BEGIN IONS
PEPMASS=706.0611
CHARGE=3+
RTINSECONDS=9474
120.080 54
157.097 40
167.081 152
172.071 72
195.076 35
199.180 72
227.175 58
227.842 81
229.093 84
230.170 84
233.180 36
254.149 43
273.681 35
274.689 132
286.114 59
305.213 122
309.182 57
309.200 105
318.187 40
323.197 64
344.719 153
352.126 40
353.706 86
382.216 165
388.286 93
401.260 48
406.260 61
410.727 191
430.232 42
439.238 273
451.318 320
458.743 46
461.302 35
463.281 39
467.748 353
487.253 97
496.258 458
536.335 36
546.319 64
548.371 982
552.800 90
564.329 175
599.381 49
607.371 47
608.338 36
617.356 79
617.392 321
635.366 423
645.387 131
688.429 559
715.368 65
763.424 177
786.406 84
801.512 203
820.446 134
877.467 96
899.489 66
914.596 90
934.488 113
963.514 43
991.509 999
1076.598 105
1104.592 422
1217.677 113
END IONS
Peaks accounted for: 172.071 is GGG internal, 199.180 is LI-CO internal, 227.175 is LI internal, 229.093 is GGGG internal, 274.689 is y2++, 305.213 is tag ion, 309.200 is y3-H3PO4++, 344.719 is y4-H3PO4++, 352.126 is LAS[+79.9663] internal, 401.260 is y5-H3PO4++, 406.260 is b1, 451.318 is y1, 463.281 is b2, 536.335 is a3, 546.319 is b3-H2O, 548.371 is y2, 564.329 is b3, 607.371 is a4, 617.356 is b4-H2O, 617.392 is y3-H3PO4, 635.366 is b4, 688.429 is y4-H3PO4, 715.368 is y3, 763.424 is b6, 786.406 is y4, 801.512 is y5-H3PO4, 820.446 is b7, 877.467 is b8, 899.489 is y5, 914.596 is y6-H3PO4, 934.488 is b9, 963.514 is a10, 991.509 is b10, 1076.598 is a11, 1104.592 is b11, 1217.677 is b12
ID: [+304.2071]-TGTAAGGGGGLILAS[+79.9663]PK[+304.2071]
ID confidence: confident, 99%
Could also be: none in contention
Mass error: +1.3 ppm; Matched intensity: 70%; Cleavages seen: 15 of 16; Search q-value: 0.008; Observed mass: 2115.161 Da; Termini: one end was not made by the enzyme

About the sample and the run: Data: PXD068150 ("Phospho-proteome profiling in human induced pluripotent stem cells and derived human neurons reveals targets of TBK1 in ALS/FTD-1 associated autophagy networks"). The biological source of the sample is Homo sapiens. Conditions of this sample: method: TMTpro 18-plex, Orbitrap HCD MS2. Digested with trypsin. Fragmented using HCD.